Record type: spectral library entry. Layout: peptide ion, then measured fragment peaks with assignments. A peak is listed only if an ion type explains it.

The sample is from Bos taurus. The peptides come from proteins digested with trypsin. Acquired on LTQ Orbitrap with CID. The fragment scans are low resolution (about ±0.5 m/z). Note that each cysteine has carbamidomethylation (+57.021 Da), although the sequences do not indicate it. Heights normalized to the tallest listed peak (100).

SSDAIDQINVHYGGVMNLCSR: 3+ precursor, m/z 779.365
290.06:5% [b3]
343.09:4% [b4-H2O]
361.26:4% [b4]
647.77:11% [y11++]
696.93:7% [y12++]
866.31:15% [y15-NH3++]
918.50:4% [y8-H2O]
932.39:100% [y16++]
958.00:9% [b18++]
988.80:26% [y17++]
1024.34:23% [y18++]
Probability: 99%

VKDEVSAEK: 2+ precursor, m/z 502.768
228.20:6% [b2]
276.15:5% [y2]
417.31:7% [y4-NH3]
434.27:8% [y4]
453.25:44% [y8++]
533.37:8% [y5]
662.43:15% [y6]
663.38:5% [y6 iso1]
759.47:6% [y7-H2O]
777.43:100% [y7]
778.41:25% [y7 iso1]
Probability: 99%

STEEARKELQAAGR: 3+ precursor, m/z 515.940
374.28:19% [y4]
447.52:14% [b4 or y12-H2O+++]
457.42:10% [b8-H2O++]
487.29:16% [y13+++]
550.42:25% [y10++]
586.97:4% [b10++]
615.55:26% [y6]
658.18:5% [b12++]
679.77:100% [y12++]
744.64:7% [y7]
Probability: 99%